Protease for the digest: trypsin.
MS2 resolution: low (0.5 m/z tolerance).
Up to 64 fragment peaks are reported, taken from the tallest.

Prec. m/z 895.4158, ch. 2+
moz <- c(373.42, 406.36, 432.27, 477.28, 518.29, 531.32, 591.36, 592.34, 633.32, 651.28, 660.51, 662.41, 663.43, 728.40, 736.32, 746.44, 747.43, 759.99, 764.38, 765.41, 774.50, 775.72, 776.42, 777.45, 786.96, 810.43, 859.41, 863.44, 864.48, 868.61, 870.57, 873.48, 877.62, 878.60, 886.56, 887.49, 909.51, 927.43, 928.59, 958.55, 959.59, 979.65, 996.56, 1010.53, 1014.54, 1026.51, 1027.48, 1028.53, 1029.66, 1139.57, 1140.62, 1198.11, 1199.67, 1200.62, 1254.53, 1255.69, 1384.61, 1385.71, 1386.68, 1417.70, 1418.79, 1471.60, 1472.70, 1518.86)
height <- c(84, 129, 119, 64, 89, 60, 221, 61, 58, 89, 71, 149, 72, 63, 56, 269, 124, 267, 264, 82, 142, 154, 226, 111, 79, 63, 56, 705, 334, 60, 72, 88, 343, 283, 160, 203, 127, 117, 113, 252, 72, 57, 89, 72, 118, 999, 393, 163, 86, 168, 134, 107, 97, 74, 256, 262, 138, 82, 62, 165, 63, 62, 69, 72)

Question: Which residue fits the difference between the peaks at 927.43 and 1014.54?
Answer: A residue mass of 87.03, that of serine (S), matches the observed gap of 87.11.

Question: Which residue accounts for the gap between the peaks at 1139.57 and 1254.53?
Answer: It works out to 114.96, which fits aspartate (D) (residue mass 115.03).

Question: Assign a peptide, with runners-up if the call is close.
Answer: DGVTYDIYSNANASTAK - 0.99

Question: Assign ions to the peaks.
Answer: 406.36 = y4, 432.27 = y9^2, 477.28 = y5, 518.29 = b5-18, 591.36 = y6, 592.34 = y6 isotope, 633.32 = b6-18, 651.28 = b6, 662.41 = y7, 663.43 = y7 isotope, 736.32 = a7, 746.44 = b7-18, 747.43 = b7-18 isotope, 759.99 = y14^2, 764.38 = b7, 765.41 = b7 isotope, 776.42 = y8, 777.45 = y8 isotope, 863.44 = y9, 864.48 = y9 isotope, 886.56 = precursor-18^2, 909.51 = b8-18, 927.43 = b8, 996.56 = b9-18, 1014.54 = b9, 1026.51 = y10, 1027.48 = y10 isotope, 1139.57 = y11, 1140.62 = y11 isotope, 1199.67 = b11, 1200.62 = b11 isotope, 1254.53 = y12, 1384.61 = b13, 1385.71 = b13 isotope, 1417.70 = y13, 1418.79 = y13 isotope, 1471.60 = b14, 1472.70 = b14 isotope, 1518.86 = y14

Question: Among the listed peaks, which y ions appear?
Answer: y4, y5, y6, y7, y8, y9, y10, y11, y12, y13 and y14.

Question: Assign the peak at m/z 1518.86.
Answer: It is y14 at m/z 1518.86: the last 14 residues (TYDIYSNANASTAK), charge 1+.

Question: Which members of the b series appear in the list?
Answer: b6, b7, b8, b9, b11, b13 and b14.

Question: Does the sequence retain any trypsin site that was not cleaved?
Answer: It has none.